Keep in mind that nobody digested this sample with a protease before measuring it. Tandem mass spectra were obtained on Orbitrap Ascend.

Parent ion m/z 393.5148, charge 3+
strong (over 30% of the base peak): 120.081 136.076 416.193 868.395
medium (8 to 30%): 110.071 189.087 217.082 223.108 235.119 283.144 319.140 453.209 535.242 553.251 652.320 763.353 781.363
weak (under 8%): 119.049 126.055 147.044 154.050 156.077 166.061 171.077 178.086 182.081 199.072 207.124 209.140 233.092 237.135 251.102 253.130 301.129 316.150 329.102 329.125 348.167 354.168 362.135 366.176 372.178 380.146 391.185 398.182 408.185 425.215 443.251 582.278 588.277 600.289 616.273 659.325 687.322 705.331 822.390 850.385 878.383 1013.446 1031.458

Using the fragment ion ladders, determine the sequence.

Taking the precursor at m/z 393.5148 with its charge of 3+, we get a neutral mass of 1177.523 Da.

Series: y; read from: C-terminus; start: water plus a proton (19.018):
y1 182.081: +163.063 = Y
y2 319.140: +137.059 = H
y3 416.193: +97.053 = P
y4 553.251: +137.058 = H
y5 652.320: +99.069 = V
y6 781.363: +129.043 = E
y7 868.395: +87.032 = S
y8 1031.458: +163.063 = Y
Last y -> MH+ (whole peptide): 147.07 = F

Sequence matched: FYSEVHPHY (theoretical mass 1177.519 Da).

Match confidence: very strong
Peak labels: y1 = 182.081 | y2 = 319.140 | y3 = 416.193 | y4 = 553.251 | y5 = 652.320 | y6 = 781.363 | y6^2+ = 391.185 | y7 = 868.395 | y8 = 1031.458 | y2-H2O = 301.129 | y3-H2O = 398.182 | y4-H2O = 535.242 | y7-H2O = 850.385 | y8-H2O = 1013.446 | a2 = 283.144 | int(SE-CO) = 189.087 | int(SE-H2O) = 199.072 | int(HP-CO) = 207.124 | int(VH-CO) = 209.140 | int(SE) = 217.082 | int(YS-CO) = 223.108 | int(YS-H2O) = 233.092 | int(HP) = 235.119 | int(VH) = 237.135 | int(YS) = 251.102 | int(SEV) = 316.150 | int(EVH-H2O) = 348.167 | int(YSE-H2O) = 362.135 | int(EVH) = 366.176 | int(HPH) = 372.178 | int(YSE) = 380.146 | int(SEVH) = 453.209 | immonium H = 110.071 | immonium F = 120.081 | immonium Y = 136.076